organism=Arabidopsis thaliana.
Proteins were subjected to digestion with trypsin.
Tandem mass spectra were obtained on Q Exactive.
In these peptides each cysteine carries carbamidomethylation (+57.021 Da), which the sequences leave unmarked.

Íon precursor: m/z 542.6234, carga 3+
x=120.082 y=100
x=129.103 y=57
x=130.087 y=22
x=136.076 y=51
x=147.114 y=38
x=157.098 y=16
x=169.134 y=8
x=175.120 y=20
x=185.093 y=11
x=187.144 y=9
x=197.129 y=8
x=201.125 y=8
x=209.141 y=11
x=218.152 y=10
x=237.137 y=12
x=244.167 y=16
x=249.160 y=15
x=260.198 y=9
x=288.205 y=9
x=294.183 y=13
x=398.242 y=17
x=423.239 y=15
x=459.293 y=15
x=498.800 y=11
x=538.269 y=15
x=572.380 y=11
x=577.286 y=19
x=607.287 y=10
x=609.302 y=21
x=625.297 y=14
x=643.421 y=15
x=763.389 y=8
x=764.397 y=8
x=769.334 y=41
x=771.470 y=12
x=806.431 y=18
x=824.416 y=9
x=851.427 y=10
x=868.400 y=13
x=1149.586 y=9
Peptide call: KGYKPALVCADTFR (secure, 99%)
Modified residues: only the fixed ones; Precursor error: +5.4 ppm; Cleavages seen: 7 of 13; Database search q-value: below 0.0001; Measured neutral mass: 1624.848 Da
Peaks accounted for: 120.082 (immonium F) | 136.076 (immonium Y) | 769.334 (y6) | 609.302 (y5) | 175.120 (y1) | 538.269 (y4) | 423.239 (y3) | 868.400 (y7) | 1149.586 (y10)